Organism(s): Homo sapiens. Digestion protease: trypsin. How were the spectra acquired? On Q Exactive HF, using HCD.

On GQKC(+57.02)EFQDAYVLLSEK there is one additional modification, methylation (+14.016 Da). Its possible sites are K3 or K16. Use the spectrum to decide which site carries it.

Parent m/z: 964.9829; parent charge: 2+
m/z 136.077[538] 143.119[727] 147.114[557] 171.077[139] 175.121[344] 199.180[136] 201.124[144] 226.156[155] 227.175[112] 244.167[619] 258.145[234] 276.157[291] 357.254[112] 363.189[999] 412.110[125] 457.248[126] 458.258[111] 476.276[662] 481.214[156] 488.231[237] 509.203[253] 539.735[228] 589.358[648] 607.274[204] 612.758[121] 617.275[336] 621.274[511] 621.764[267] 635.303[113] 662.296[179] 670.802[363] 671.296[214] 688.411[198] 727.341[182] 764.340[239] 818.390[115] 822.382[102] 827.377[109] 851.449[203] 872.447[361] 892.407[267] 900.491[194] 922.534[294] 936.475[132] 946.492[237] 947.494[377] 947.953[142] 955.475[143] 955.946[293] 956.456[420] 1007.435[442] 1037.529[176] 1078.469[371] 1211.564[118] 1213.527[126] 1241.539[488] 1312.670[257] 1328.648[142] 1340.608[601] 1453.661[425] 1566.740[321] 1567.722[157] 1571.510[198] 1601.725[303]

A modification at K3 accounts for y(3) at 363.189, y(4) at 476.276 and y(5) at 589.358, whereas one at K16 does not. The modification sits at K3, so the peptide is GQK(+14.02)C(+57.02)EFQDAYVLLSEK.

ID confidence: 0.90
Annotation:
  363.189 y(3)
  476.276 y(4)
  589.358 y(5)
  1340.608 b(11)
  147.114 y(1)
  136.077 Imm-Y
  621.274 b(10)^2+
  1241.539 b(10)
  1007.435 b(8)
  1453.661 b(12)
  956.456 prec-NH3^2+
  1078.469 b(9)
  670.802 b(11)^2+
  872.447 y(14)^2+
  617.275 b(5)
  1566.740 b(13)
  1601.725 y(13)
  922.534 y(8)
  276.157 y(2)
  892.407 b(7)
  1312.670 y(11)
  764.340 b(6)
  488.231 b(4)
  258.145 y(2)-H2O
  539.735 b(9)^2+
  688.411 y(6)
  727.341 b(12)^2+
  662.296 b(11)-NH3^2+
  201.124 internal LS
  199.180 internal LL-CO
  936.475 y(15)^2+
  612.758 b(10)-NH3^2+
  818.390 b(14)-H2O^2+
  227.175 internal LL
  458.258 y(4)-H2O